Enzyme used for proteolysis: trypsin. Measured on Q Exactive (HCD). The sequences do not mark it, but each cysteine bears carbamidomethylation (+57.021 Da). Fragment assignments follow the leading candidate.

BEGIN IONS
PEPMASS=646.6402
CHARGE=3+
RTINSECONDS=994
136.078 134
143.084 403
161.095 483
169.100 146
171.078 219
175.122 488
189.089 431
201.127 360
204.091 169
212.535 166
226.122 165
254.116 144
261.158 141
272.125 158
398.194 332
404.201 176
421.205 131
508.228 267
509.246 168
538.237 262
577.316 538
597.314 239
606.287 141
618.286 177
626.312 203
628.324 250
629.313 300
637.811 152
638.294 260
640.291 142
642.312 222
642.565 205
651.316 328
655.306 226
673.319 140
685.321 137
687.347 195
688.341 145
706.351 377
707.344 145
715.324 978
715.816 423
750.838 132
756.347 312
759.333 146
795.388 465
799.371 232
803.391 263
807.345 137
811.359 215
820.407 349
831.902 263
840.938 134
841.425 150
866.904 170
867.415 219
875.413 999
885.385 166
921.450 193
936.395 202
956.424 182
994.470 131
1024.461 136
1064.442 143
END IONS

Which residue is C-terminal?
The residue is lysine (K).

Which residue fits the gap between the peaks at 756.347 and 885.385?
Difference 129.038, in line with glutamate (E) (residue mass 129.043).

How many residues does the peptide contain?
18 amino acid residues.

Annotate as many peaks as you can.
261.158 -> y2 +NK, 508.228 -> y4 +SC, 655.306 -> y5 +F, 756.347 -> y6 +T, 885.385 -> y7 +E, 956.424 -> y8 +A, 803.391 -> y14++, 831.902 -> y15++ +G, 875.413 -> y16++ +S, 189.089 -> b2 +ST, 642.312 -> b13++, 866.904 -> y16-NH3++, 171.078 -> b2-H2O, 707.344 -> b14-NH3++, 750.838 -> b15-NH3++, 161.095 -> a2

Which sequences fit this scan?
STSGNRPPANAETFSCNK
Reliability: firm
Runners-up: nothing close